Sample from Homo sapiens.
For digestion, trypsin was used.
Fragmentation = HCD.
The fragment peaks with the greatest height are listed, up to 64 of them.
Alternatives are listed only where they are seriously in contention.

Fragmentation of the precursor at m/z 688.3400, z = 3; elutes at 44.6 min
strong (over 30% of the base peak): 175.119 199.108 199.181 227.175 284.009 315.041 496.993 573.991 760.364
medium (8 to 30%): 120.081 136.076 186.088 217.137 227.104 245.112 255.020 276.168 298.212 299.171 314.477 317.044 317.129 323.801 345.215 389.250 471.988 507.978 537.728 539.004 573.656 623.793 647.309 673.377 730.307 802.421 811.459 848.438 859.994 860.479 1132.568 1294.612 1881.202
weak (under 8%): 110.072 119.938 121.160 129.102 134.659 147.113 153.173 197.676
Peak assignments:
immonium H	110.072
immonium F	120.081
immonium Y	136.076
y1	175.119
a2	199.181
b2	227.175
y2	276.168
b3	298.212
int. IAN	299.171
int. ANM	317.129
y3	389.250
y11²⁺	647.309
y5	673.377
y13²⁺	760.364
y6	802.421
Proposed sequence: LIANMPESGPSYEFHLTR at M+1
Confidence: likely, 65%
Alternatives: LIAN(deam)MPESGPSYEFHLTR - unlikely, 25%
Protein: ERO1-like protein alpha (ERO1A, Q96HE7)
Location: 420-437